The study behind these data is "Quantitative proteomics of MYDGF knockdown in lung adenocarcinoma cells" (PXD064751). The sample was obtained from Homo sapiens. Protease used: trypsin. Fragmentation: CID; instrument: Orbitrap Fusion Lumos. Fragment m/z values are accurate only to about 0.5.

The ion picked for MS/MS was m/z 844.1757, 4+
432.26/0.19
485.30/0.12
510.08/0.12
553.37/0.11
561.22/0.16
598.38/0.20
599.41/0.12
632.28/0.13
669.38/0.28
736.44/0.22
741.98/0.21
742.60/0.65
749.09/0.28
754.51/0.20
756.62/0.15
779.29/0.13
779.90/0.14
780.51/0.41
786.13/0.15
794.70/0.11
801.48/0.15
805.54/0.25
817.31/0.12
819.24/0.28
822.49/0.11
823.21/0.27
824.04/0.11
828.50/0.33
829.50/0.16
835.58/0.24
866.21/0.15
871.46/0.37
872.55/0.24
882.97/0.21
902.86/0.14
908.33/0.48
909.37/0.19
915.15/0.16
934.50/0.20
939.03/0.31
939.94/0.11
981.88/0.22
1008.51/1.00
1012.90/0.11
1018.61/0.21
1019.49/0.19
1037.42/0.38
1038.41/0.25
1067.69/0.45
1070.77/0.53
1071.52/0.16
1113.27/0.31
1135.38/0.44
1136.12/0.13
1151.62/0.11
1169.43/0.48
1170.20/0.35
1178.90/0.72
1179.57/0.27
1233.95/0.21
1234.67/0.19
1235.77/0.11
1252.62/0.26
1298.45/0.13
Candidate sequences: {"(+229.16)-LAALASDFSEDM(+15.99)LQEK(+229.16)IEEM(+15.99)AEQER": "almost certain"}
Modifications: a TMT 6/10/11-plex tag on the N-terminus, oxidation on M12, a TMT 6/10/11-plex tag on K16 and oxidation on M20; Matched intensity: 46%; Protein: Nuclear pore complex protein Nup133 (NUP133, Q8WUM0); Observed mass: 3372.674 Da; Order not shown by the fragments: L1-A3, Q14-E15, K16-I17, Q23-R25
Ions assigned:
mz,ion
1178.90,y17 2+
1070.77,y15 2+
1169.43,b17 2+
908.33,y7
1135.38,y16 2+
1037.42,y8
871.46,b7
749.09,b12 2+
669.38,b5
1038.41,y8 M+1
805.54,b13 2+
872.55,b7 M+1
882.97,y12 2+
1018.61,b8
1233.95,b18 2+
598.38,b4
754.51,y10 2+
909.37,y7 M+1
432.26,y3
1234.67,b10
561.22,y4
756.62,b6
632.28,y5
779.29,y6
1298.45,b19 2+
485.30,b3
1012.90,y14 2+
1235.77,b10 M+1